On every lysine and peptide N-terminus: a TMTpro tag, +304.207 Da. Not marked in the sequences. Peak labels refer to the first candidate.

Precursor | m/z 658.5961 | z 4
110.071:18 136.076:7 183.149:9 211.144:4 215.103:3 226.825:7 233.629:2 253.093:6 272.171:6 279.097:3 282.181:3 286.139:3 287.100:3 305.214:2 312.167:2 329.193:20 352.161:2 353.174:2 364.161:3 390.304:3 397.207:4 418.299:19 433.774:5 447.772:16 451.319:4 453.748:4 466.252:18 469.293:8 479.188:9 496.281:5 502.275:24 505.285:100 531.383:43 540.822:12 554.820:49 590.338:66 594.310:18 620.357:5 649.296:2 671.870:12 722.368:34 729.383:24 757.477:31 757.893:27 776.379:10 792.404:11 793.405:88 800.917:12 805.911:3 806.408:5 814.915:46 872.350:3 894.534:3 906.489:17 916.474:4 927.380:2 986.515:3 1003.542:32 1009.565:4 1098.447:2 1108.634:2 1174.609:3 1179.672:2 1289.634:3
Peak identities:
- 505.285: b6^2
- 793.405: y7
- 590.338: b8^2
- 554.820: b7^2
- 814.915: b12^2
- 531.383: b2
- 722.368: y6
- 1003.542: y9
- 757.477: b4
- 757.893: b11^2
- 729.383: b10^2
- 502.275: y9^2
- 329.193: y3
- 418.299: b1
- 466.252: y4
- 594.310: y5
- 110.071: immonium H
- 906.489: y8
- 447.772: b5^2
- 671.870: b9^2
- 776.379: y7-17
- 479.188: internal PEHD
- 183.149: internal LP-28
- 136.076: immonium Y
- 272.171: y2
- 253.093: internal HD
- 496.281: b6-18^2
- 806.408: b12-17^2
- 453.748: y8^2
- 397.207: y7^2
- 1009.565: b6
- 211.144: internal LP
- 986.515: y9-17
- 1289.634: y12
- 279.097: internal YD
- 894.534: b5
- 805.911: b12-18^2
- 1174.609: y11
- 215.103: internal DV
- 282.181: internal PLA
- 390.304: a1
- 364.161: internal PEH
- 287.100: internal DGN
- 286.139: internal DVA
- 233.629: y4^2
- 1108.634: b7
- 353.174: y6-17^2
- 305.214: whole tag
- 1179.672: b8
- 649.296: internal PEHDVA
- 312.167: y3-17
- 352.161: internal HDV
ID: LLPEHDVAYDGNPLAQQHGPR
Posterior probability: 0.99
Also possible: -
Modified residues: only the fixed ones
Calculated monoisotopic mass: 2630.3526 Da
Mass error: +1.0 ppm
Intensity explained: 92%
Order not fixed by the main ion series: P3-E4, P20-R21

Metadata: Enzyme used for proteolysis: trypsin. The peptides were measured on Orbitrap Fusion Lumos.